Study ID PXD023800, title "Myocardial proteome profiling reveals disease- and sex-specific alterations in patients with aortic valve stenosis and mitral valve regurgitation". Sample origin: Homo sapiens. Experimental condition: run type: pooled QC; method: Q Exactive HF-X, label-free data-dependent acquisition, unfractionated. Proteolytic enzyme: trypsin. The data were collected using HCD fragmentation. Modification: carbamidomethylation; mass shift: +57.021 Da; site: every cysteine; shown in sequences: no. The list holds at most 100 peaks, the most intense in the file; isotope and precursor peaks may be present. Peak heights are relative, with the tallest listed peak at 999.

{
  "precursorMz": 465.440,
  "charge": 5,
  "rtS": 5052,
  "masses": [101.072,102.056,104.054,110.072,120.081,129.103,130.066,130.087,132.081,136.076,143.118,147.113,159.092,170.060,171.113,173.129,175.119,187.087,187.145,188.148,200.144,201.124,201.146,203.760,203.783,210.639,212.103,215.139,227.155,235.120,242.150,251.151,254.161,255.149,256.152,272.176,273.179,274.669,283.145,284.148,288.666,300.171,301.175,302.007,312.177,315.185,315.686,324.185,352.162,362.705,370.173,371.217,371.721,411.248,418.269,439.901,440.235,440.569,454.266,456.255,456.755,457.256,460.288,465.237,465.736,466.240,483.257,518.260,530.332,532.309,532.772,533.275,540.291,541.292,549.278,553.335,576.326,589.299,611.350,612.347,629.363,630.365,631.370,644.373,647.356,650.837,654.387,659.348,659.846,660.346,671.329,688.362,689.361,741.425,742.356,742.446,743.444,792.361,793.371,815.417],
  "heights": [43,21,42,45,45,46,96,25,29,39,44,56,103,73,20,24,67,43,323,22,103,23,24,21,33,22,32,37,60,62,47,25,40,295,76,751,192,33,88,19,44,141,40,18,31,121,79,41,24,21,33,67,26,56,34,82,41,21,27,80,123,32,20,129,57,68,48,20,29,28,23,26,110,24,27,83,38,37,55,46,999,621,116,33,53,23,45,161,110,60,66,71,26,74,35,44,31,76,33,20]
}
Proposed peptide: TLPHSLGGAGDPRPPQAMEVHR (90%)
PTMs: none
Cleavages seen: 9 of 21
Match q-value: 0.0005
Taxon: Homo sapiens
Labelled peaks: 187.145 a2, 659.348 y11++, 540.291 y4, 659.846 y11++ M+1, 439.901 y11+++, 175.119 y1, 671.329 y5, 660.346 y11++ M+2, 411.248 y3, 110.072 Imm-H, 101.072 Imm-Q, 104.054 Imm-M, 440.235 y11+++ M+1, 215.139 b2, 742.356 y6, 312.177 y2, 533.275 y9++ M+1, 541.292 y4 M+1, 650.837 y11-NH3++, 532.772 y9++, 188.148 a2 M+1, 440.569 y11+++ M+2, 102.056 Imm-E
Apparently also in the isolation window: WLPNGTLK (2+, m/z 464.77): 147.113 y1, 300.171 b2, 418.269 y4, 532.309 y5, 629.363 y6, 742.446 y7